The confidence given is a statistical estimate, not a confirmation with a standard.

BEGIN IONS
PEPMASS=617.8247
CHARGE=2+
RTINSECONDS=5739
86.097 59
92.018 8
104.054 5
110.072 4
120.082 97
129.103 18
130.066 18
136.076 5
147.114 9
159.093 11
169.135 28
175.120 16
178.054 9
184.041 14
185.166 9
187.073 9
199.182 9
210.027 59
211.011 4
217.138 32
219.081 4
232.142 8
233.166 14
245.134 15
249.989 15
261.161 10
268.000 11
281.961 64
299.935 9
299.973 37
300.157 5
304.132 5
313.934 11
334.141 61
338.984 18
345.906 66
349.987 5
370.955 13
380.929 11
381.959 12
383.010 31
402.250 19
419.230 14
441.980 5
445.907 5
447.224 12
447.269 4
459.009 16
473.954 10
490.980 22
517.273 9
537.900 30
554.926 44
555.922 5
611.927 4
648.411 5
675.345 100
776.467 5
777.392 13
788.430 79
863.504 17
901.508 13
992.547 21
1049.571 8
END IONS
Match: ADFLLGTDAVGR
Estimated probability: 99%
Error: -0.4 ppm
Share of listed intensity explained: 38%
Bond coverage: 8 of 11
Observed mass: 1233.635 Da
Order not fixed by the main ion series: A1-D2, G6-T7, A9-V10
Assignments: L/I immonium (86.097); F immonium (120.082); y(1) (175.120); b(2) (187.073); y(2) (232.142); b(3) (334.141); y(4) (402.250); a(4) (419.230); b(4) (447.224); y(5) (517.273); y(7) (675.345); y(8) (788.430); y(9) (901.508)

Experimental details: Enzymatic digestion was performed using trypsin. The mass spectrometer was Q Exactive.